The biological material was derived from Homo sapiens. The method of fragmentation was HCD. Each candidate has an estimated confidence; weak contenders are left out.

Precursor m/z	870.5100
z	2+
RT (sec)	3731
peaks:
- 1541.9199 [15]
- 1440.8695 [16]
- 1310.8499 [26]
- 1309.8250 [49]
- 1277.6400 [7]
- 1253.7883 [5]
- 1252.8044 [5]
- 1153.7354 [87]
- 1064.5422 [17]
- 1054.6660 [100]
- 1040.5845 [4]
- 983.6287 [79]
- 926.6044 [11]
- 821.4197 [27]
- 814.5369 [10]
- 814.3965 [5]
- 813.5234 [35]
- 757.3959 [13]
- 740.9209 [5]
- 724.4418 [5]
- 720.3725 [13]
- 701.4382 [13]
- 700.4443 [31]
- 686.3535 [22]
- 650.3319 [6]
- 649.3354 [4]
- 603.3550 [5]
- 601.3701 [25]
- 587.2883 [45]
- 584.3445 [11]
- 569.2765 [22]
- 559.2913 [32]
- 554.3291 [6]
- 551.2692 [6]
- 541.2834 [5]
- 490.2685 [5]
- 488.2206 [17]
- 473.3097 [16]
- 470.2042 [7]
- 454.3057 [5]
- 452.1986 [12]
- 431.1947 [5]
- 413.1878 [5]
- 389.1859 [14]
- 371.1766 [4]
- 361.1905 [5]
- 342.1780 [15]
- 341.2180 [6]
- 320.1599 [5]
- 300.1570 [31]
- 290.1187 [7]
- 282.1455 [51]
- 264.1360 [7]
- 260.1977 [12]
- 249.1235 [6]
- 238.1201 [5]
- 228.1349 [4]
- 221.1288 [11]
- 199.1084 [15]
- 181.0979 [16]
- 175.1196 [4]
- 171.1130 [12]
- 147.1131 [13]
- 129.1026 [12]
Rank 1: PTTMGVVAGILVQNVLK (prob. 99%)
Mods: none | Theoretical neutral mass: 1739.0015 Da | Precursor error: +2.3 ppm | Matched intensity: 79% | Backbone bonds with an ion: 14 of 16 | Protein: Ubiquitin-like modifier-activating enzyme 5 (UBA5, Q9GZZ9) | Measured neutral mass: 1739.005 Da | Order not shown by the fragments: P1-T2, N14-V15
Identified fragments: 147.1131 = y1, 260.1977 = y2, 473.3097 = y4, 601.3701 = y5, 700.4443 = y6, 813.5234 = y7, 926.6044 = y8, 983.6287 = y9, 1054.6660 = y10, 1153.7354 = y11, 1252.8044 = y12, 1309.8250 = y13, 1440.8695 = y14, 1541.9199 = y15, 199.1084 = b2, 300.1570 = b3, 431.1947 = b4, 488.2206 = b5, 587.2883 = b6, 686.3535 = b7, 757.3959 = b8, 1040.5845 = b11, 129.1026 = y1-H2O, 584.3445 = y5-NH3, 181.0979 = b2-H2O, 282.1455 = b3-H2O, 413.1878 = b4-H2O, 470.2042 = b5-H2O, 569.2765 = b6-H2O, 171.1130 = a2, 559.2913 = a6, 228.1349 = int VQ, 290.1187 = int TMG, 341.2180 = int LVQ, 342.1780 = int VQN, 389.1859 = int TMGV, 454.3057 = int ILVQ